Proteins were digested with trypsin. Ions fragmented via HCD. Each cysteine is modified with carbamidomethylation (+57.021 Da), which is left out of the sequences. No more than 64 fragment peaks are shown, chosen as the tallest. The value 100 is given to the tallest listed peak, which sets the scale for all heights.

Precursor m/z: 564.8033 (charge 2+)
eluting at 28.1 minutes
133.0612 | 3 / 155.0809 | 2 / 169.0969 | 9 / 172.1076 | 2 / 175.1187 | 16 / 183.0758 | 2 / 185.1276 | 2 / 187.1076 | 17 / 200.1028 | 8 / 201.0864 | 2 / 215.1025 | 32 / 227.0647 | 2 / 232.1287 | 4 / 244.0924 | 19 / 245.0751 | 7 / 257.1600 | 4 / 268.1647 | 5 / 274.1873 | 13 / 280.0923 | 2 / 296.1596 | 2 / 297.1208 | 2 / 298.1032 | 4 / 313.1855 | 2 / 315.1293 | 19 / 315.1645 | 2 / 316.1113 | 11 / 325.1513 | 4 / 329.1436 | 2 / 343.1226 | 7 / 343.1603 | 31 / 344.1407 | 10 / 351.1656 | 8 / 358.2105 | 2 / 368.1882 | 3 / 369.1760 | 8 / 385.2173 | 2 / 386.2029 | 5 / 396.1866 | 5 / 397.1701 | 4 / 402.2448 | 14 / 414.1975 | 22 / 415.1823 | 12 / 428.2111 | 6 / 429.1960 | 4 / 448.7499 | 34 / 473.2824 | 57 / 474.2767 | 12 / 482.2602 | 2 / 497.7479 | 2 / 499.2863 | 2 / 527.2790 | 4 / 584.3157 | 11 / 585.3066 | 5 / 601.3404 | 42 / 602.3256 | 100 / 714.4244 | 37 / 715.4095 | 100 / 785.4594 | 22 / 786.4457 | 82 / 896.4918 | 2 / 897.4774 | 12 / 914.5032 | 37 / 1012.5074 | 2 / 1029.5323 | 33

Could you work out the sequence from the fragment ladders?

For the precursor at m/z 564.8033 in charge state 2+, the neutral mass is 1127.592 Da.

y ions, from the C-terminus, starting at water plus a proton (19.018):
y1 175.1187: +156.1009 = R
y2 274.1873: +99.0686 = V
y3 402.2448: +128.0575 = Q
y4 473.2824: +71.0376 = A
y5 602.3256: +129.0432 = a mass that would fit E
y6 715.4095: +113.0839 = L/I
y7 786.4457: +71.0362 = A
y8 914.5032: +128.0575 = Q
y9 1029.5323: +115.0291 = D
Gap from the last y ion to MH+: 99.07 = V

The b-ion series, read from the N-terminus, with a start of 1.007 (one proton):
b2 215.1025: +214.0952 = a gap that fits D + V (order open)
b3 343.1603: +128.0578 = Q
b4 414.1975: +71.0372 = A
b5 527.2790: +113.0815 = L/I

So far the sequence reads VDQAL<gap 129.0432>AQVR, with masses in place of the unread parts. Leu and Ile weigh the same, so both are written L.

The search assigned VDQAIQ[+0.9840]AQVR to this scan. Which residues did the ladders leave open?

129.0432 = Q[+0.9840] (calculated 129.043)
Whole peptide: calculated 1127.593 Da, measured 1127.592.

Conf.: 0.99
Fragment assignments:
  175.1187 y1
  274.1873 y2
  402.2448 y3
  473.2824 y4
  602.3256 y5
  715.4095 y6
  358.2105 y6^2+
  786.4457 y7
  914.5032 y8
  1029.5323 y9
  215.1025 b2
  343.1603 b3
  414.1975 b4
  527.2790 b5
  257.1600 y2-NH3
  385.2173 y3-NH3
  897.4774 y8-NH3
  1012.5074 y9-NH3
  325.1513 b3-H2O
  396.1866 b4-H2O
  397.1701 b4-NH3
  187.1076 a2
  315.1645 a3
  386.2029 a4
  499.2863 a5
  172.1076 internal QA-CO
  185.1276 internal AI
  200.1028 internal QA
  201.0864 internal Q[+0.9840]A
  244.0924 internal DQ
  313.1855 internal QAI
  315.1293 internal DQA
  329.1436 internal Q[+0.9840]AQ
  428.2111 internal DQAI